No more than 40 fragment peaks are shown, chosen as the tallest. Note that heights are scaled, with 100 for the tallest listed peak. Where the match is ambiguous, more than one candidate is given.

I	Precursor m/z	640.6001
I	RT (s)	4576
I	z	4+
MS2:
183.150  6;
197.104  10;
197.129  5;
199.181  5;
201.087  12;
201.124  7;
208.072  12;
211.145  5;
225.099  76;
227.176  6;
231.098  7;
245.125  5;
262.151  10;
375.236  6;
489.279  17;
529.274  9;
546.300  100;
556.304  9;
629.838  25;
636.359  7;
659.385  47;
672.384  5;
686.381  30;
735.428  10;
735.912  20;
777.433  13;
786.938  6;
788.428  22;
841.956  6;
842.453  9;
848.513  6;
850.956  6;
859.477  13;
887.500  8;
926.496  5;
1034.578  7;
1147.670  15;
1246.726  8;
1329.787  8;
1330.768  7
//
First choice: SHPILAQLHNFLVTEAELGNLSR
Confidence in the match: confident
Competing matches: n/a
Theoretical neutral mass: 2558.3605 Da
Share of listed intensity explained: 79%
Neutral mass: 2558.371 Da
Fragment ions:
ion	m/z
y5+	546.300
b2+	225.099
y6+	659.385
b12++	686.381
b11++	629.838
y7+	788.428
b13++	735.912
y4+	489.279
b14-H2O++	777.433
EA internal	201.087
y2+	262.151
a2+	197.104
y5-NH3+	529.274
b10++	556.304
b15-H2O++ iso1	842.453
VT internal	201.124
TE internal	231.098
b15-H2O++	841.956
PI-CO internal	183.150
b15++	850.956
IL internal	227.176
y3+	375.236
y2-NH3+	245.125
PI internal	211.145
IL-CO internal	199.181

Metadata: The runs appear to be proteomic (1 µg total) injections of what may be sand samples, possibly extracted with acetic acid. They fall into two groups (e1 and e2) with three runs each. The peptides result from digestion with trypsin. How were the ions fragmented? By HCD.